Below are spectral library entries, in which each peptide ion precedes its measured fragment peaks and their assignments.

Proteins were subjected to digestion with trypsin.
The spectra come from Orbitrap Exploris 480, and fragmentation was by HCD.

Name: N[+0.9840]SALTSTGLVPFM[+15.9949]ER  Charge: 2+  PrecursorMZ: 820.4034
[
[101.071,7%]
[102.055,18%] = imm E
[110.071,7%]
[112.051,9%]
[120.066,18%]
[120.081,12%] = imm F
[129.102,29%]
[136.062,15%]
[136.075,8%]
[143.117,7%]
[152.057,16%]
[155.117,7%]
[171.076,7%]
[173.129,14%]
[201.123,15%]
[203.066,8%] = b2
[213.087,7%]
[215.139,15%] = int(LT)
[230.113,51%]
[231.097,16%]
[256.094,28%] = b3-H2O
[273.120,7%]
[274.102,35%] = b3
[286.176,7%] = int(ALT)
[294.180,5%]
[300.118,7%]
[329.183,8%]
[357.137,8%]
[359.193,6%] = a4
[365.218,8%]
[387.188,13%] = b4
[455.801,5%]
[460.240,9%] = a5
[470.225,15%] = b5-H2O
[478.303,6%]
[488.236,14%] = b5
[630.855,7%]
[631.323,31%] = y5-CH4SO
[632.319,9%]
[695.316,100%] = y5
[697.315,9%]
[715.322,9%] = b8-H2O
[730.383,15%] = y6-CH4SO
[794.384,27%] = y6
[795.402,7%]
[802.480,16%]
[811.404,12%] = precursor-H2O(2+)
[828.400,10%] = b9-H2O
[900.487,20%]
[905.471,8%]
[907.467,12%] = y7
[914.451,6%]
[953.432,8%]
[964.491,35%] = y8
[1001.535,7%] = y9-CH4SO
[1019.521,7%]
[1062.544,10%]
[1065.541,24%] = y9
[1066.528,10%]
[1088.572,16%] = y10-CH4SO
[1152.574,39%] = y10
[1189.627,17%] = y11-CH4SO
[1194.274,11%]
[1253.607,42%] = y11
]
P(correct): 99%

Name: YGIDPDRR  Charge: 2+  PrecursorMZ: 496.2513
[
[102.055,3%]
[104.053,8%]
[110.071,4%]
[112.087,5%] = imm R-NH3
[120.081,7%]
[127.086,4%]
[129.102,19%]
[136.076,29%] = imm Y
[143.118,3%]
[147.113,4%]
[157.133,5%]
[166.114,16%]
[172.116,5%]
[175.119,27%] = y1
[185.128,7%]
[186.123,5%]
[187.144,3%]
[217.137,25%]
[221.092,10%] = b2
[245.132,3%]
[263.640,4%] = y4-NH3(2+)
[272.153,100%] = y4(2+)
[313.211,4%] = y2-H2O
[314.164,5%]
[328.114,3%] = int(DPD)
[329.193,7%]
[329.667,3%] = y5(2+)
[331.220,20%] = y2
[361.198,10%]
[374.204,5%]
[386.210,4%] = y6(2+)
[387.199,4%]
[404.230,3%]
[414.719,7%] = y7(2+)
[430.745,5%]
[439.747,3%]
[449.203,15%] = b4
[461.292,3%]
[464.735,7%]
[466.252,9%]
[487.252,5%]
[487.740,7%] = precursor-NH3(2+)
[504.277,10%]
[525.289,7%] = y4-H2O
[526.274,10%] = y4-NH3
[543.299,12%] = y4
[565.324,6%]
[617.382,5%]
[618.385,5%]
[632.378,8%]
[641.301,6%] = y5-NH3
[661.281,9%] = b6
[678.420,4%]
[718.431,3%]
[719.434,5%]
[747.400,29%]
[807.448,7%]
[811.407,7%] = y7-NH3
[817.386,3%] = b7
[834.456,5%]
[835.394,5%]
[860.485,6%]
[890.477,3%]
[891.478,15%]
]
P(correct): 99%

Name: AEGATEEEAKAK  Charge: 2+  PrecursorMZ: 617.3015
[
[101.071,8%]
[102.055,16%] = imm E
[110.071,10%]
[129.102,56%] = y1-H2O
[130.086,15%] = y1-NH3
[136.075,9%]
[147.113,33%] = y1
[155.081,16%]
[157.133,9%]
[173.092,80%] = a2
[175.119,29%]
[185.128,8%]
[200.140,6%] = y2-H2O
[201.087,65%] = b2
[218.150,34%] = y2
[230.113,6%] = a3
[240.098,6%] = b3-H2O
[258.108,53%] = b3
[301.151,19%] = a4
[329.143,14%] = b4
[341.146,7%]
[346.248,10%] = y3
[417.282,11%] = y4
[453.230,13%] = y8(2+)
[480.755,7%]
[488.749,7%] = y9(2+)
[493.270,12%]
[508.256,17%] = y10-H2O(2+)
[517.261,60%] = y10(2+)
[524.786,17%]
[525.271,23%]
[528.788,10%]
[533.302,9%]
[546.330,12%] = y5
[560.788,18%]
[572.777,22%] = y11-H2O(2+)
[573.286,12%]
[575.597,6%]
[576.821,10%]
[581.781,20%] = y11(2+)
[585.330,68%]
[599.306,11%]
[599.803,15%]
[607.857,7%]
[608.327,32%]
[608.827,63%]
[675.368,28%] = y6
[688.287,6%]
[717.381,10%]
[786.399,6%] = y7-H2O
[804.410,38%] = y7
[845.458,12%]
[887.423,12%]
[905.456,81%] = y8
[958.502,10%]
[960.495,6%]
[976.497,15%] = y9
[978.524,6%]
[1015.506,10%] = y10-H2O
[1033.515,100%] = y10
[1049.536,8%]
[1059.566,14%]
[1086.594,8%]
[1087.538,8%]
]
P(correct): 99%

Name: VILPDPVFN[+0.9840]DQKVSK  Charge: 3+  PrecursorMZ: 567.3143
[
[102.055,11%]
[120.081,15%] = imm F
[129.102,30%] = y1-H2O
[136.076,17%]
[147.113,7%] = y1
[157.097,6%]
[157.133,9%]
[169.133,18%]
[171.113,17%]
[175.119,14%]
[185.165,60%] = a2
[197.128,25%]
[199.108,19%]
[213.087,19%]
[213.159,49%] = b2
[215.139,38%]
[221.092,8%]
[225.123,16%]
[234.145,8%] = y2
[242.150,20%]
[243.134,22%]
[313.187,10%]
[326.171,9%] = int(LPD)
[354.166,22%]
[362.171,6%] = int(VFN[+0.9840])
[372.177,17%]
[395.205,18%]
[403.230,7%]
[439.257,7%] = int(ILPD)
[467.250,17%]
[473.284,18%]
[488.777,73%]
[494.276,9%]
[502.301,16%]
[551.294,100%]
[559.318,17%]
[581.314,7%]
[581.810,44%] = y10(2+)
[586.370,22%]
[609.323,7%]
[615.384,14%]
[650.362,59%]
[672.402,10%]
[687.355,7%]
[687.849,25%] = y12(2+)
[699.453,8%]
[704.395,8%] = y6
[710.372,30%]
[744.390,19%] = y13(2+)
[763.446,32%]
[778.445,34%]
[813.496,18%]
[819.432,18%] = y7
[820.424,6%]
[823.456,32%]
[879.496,22%]
[889.482,8%]
[892.489,44%]
[894.492,46%]
[935.505,10%]
[936.506,13%]
[966.491,25%] = y8
[976.546,23%]
[1162.615,15%] = y10
]
P(correct): 98%